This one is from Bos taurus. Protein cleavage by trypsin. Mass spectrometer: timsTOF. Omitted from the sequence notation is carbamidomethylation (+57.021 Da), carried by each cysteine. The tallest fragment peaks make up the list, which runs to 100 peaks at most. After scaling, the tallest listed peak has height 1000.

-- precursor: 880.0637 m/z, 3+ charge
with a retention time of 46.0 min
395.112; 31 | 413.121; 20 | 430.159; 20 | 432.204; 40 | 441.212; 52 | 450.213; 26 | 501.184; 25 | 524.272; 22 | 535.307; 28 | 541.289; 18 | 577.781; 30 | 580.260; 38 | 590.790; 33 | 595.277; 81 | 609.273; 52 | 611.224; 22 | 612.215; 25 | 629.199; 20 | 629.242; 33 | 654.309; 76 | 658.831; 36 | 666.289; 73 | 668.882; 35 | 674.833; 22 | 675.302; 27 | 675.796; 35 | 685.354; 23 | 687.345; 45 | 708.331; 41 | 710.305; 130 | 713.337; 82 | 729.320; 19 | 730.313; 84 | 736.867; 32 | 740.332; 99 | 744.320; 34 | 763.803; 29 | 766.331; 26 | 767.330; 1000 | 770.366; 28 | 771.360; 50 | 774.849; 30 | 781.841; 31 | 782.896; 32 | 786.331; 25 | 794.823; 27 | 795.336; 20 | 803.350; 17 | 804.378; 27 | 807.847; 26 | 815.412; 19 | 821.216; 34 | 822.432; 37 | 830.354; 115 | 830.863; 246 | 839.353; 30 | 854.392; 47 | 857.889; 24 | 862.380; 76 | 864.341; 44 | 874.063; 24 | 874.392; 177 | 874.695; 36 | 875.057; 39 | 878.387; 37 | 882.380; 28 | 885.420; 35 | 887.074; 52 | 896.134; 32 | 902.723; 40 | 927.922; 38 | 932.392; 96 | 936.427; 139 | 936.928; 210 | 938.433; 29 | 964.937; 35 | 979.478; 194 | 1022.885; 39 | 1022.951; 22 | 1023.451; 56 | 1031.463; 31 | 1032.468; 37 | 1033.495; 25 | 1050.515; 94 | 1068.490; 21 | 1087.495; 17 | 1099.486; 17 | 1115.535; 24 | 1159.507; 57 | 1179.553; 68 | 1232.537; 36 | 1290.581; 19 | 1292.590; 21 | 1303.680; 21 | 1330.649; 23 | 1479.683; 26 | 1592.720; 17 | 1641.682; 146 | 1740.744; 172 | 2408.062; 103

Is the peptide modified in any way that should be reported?
No, nothing to report.

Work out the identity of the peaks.
595.277 [y(5)], 710.305 [y(6)], 767.330 [y(7)], 979.478 [y(9)], 1050.515 [y(10)], 1179.553 [y(11)], 654.309 [y(12)^2], 1479.683 [y(14)], 740.332 [y(14)^2], 804.378 [y(15)^2], 2408.062 [y(22)], 803.350 [b(7)], 932.392 [b(8)], 1031.463 [b(9)], 1159.507 [b(10)], 580.260 [b(10)^2], 666.289 [b(12)^2], 730.313 [b(13)^2], 794.823 [b(14)^2], 830.354 [b(15)^2], 936.427 [b(17)^2], 964.937 [b(18)^2], 1232.537 [b(23)^2], 432.204 [y(8)-NH3^2], 1033.495 [y(10)-NH3], 1290.581 [y(12)-NH3], 1087.495 [y(20)-H2O^2], 629.242 [b(6)-H2O], 786.331 [b(7)-NH3], 1641.682 [b(15)-H2O], 1740.744 [b(16)-H2O], 927.922 [b(17)-NH3^2], 874.063 [parent-H2O^3], 874.392 [parent-NH3^3], 936.928 [b(17)^2 iso1], 1032.468 [b(9) iso1]

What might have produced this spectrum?
TEDTEAREVQGDQEAVLGDGAEYR
Reliability: very high

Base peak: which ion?
m/z 767.330 is assigned as y(7), that is, the last 7 residues (GDGAEYR), charge 1+.